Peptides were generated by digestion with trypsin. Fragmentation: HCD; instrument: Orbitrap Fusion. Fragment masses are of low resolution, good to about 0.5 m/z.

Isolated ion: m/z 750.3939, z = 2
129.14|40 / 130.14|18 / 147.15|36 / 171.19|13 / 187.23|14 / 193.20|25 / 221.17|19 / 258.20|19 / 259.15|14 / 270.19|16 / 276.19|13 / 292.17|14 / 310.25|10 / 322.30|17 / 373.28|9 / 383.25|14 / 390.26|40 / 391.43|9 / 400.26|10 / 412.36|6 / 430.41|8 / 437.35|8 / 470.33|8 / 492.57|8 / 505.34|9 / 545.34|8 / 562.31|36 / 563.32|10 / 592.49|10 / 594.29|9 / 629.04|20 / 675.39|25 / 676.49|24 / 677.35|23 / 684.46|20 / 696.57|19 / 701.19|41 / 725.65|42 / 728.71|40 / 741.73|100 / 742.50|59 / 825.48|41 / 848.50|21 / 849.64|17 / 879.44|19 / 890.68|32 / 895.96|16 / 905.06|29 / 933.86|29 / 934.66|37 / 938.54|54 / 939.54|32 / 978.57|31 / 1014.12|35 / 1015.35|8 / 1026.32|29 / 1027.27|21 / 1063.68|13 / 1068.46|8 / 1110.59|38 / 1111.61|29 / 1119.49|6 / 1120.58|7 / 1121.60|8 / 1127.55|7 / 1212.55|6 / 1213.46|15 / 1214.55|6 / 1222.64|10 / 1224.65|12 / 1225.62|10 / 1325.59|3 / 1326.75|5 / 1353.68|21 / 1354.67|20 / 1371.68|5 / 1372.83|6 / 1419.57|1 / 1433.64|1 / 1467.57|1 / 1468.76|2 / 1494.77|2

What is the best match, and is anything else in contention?
NERLQALLGDNEK (0.99)

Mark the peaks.
147.15: y1 +K
276.19: y2 +E
390.26: y3 +N
505.34: y4 +D
562.31: y5 +G
675.39: y6 +L
430.41: y8 2+ +AL
629.04: y11 2+ +RLQ
400.26: b3 +NER
825.48: b7
938.54: b8 +L
1110.59: b10 +GD
1224.65: b11 +N
1353.68: b12 +E
129.14: y1-H2O
258.20: y2-H2O
373.28: y3-NH3
545.34: y5-NH3
383.25: b3-NH3
978.57: b9-NH3
1325.59: a12
684.46: a6 or y12-H2O 2+
741.73: parent-H2O 2+
391.43: y3 isotope
563.32: y5 isotope
939.54: b8 isotope
1111.61: b10 isotope
1225.62: b11 isotope
1354.67: b12 isotope

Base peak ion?
Ion parent-H2O 2+ is the peak at m/z 741.73: the whole peptide after loss of water.

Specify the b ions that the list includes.
b3, b7, b8, b10, b11 and b12.